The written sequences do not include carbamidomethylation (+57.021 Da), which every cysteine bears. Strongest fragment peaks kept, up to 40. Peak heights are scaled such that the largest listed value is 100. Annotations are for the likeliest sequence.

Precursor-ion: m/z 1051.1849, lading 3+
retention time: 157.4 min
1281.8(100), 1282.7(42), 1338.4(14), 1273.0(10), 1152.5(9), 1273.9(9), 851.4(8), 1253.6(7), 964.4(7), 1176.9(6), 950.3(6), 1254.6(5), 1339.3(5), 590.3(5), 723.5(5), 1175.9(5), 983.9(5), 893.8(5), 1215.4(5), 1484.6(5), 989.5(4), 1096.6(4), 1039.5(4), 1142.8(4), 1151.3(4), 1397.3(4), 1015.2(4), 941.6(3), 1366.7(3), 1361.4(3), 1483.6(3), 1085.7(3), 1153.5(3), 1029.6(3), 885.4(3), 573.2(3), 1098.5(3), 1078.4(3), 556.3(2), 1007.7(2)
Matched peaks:
y7 851.4
y8 964.4
y10 1152.5
y11 1253.6
y12 1366.7
y23^2+ 1281.8
y24^2+ 1338.4
b5 590.3
b5-NH3 573.2
y23-H2O^2+ or y23-NH3^2+ 1273.0
y10 13C 1153.5
y11 13C 1254.6
First choice: GQYQIPDGVEDNLKDLLTGMLQYEAANR (prob. 0.90)
Modifications: none
Formula: C136H215N37O47S
Mass error: +1.2 ppm
Matched intensity: 54%
Observed mass: 3150.533 Da
Order not fixed by the main ion series: G1-Q4, P6-L16, G19-M20, Q22-R28

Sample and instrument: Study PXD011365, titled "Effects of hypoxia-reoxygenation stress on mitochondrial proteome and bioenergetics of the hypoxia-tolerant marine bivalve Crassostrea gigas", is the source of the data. The sample under study is from Magallana gigas. The protein sample was treated with trypsin for digestion. Acquired with CID fragmentation. Low-resolution MS/MS; allow 0.5 m/z on fragment masses.